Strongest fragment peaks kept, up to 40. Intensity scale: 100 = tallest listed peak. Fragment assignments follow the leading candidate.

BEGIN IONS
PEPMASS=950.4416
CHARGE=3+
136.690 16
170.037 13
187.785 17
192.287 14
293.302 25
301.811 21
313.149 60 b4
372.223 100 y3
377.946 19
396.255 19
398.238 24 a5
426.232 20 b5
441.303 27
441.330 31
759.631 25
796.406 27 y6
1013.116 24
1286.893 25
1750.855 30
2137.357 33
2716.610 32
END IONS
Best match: GSPAIPGDKDEDGLADEGTVEFNYPQK, uncertain, 60%; none of these, uncertain, 40%
Measured neutral mass: 2848.303 Da

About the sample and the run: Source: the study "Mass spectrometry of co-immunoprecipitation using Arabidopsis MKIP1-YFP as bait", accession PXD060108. Taxon: Arabidopsis thaliana. Recorded for this sample: strain: Col-0; extract: anti-YFP co-immunoprecipitate. The digest was prepared with trypsin. The experiment used Q Exactive as its mass spectrometer. Where isotope peaks gave a fragment's charge, it was converted to its singly charged m/z.